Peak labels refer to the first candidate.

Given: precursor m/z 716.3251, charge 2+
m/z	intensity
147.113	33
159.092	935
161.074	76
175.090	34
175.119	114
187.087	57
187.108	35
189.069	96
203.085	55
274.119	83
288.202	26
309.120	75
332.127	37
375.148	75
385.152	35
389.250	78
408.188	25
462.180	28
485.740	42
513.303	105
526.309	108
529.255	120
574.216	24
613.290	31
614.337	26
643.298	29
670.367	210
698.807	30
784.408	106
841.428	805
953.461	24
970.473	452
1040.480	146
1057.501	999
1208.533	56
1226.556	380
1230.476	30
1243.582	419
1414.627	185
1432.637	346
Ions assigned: y1 +R at 175.119; y2 +I at 288.202; y3 +T at 389.250; y4 +H at 526.309; y6 +GS at 670.367; y7 +N at 784.408; y8 +G at 841.428; y9 +E at 970.473; y9²⁺ at 485.740; y10 +S at 1057.501; y10²⁺ at 529.255; y11 +W at 1243.582; b2 +GM at 189.069; b3 +W at 375.148; b4 +S at 462.180; y10-NH3 at 1040.480; y11-NH3 at 1226.556; y11-H2O²⁺ at 613.290; a2 at 161.074; int WS at 274.119; imm W at 159.092
Ranking:
  GMWSEGNGSHTIR, 0.99
Modified residues: none
Chemical formula: C59H90N20O20S
Calculated mass: 1430.6361 Da
Intensity explained: 81%
Backbone bonds with an ion: 10 of 12
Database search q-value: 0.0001
Organism: Mus musculus
Order taken from the database: G1-M2, G8-S9

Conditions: The sample was obtained from Mus musculus. The sample: material: RNA pull-down eluate from differentiated neuronal cell lysate; extract: desthiobiotinylated RNA affinity purification. For digestion, trypsin was used. Recorded on Q Exactive HF. These are deconvoluted peaks, so an ion of higher charge, the precursor included, can appear at its 1+ m/z.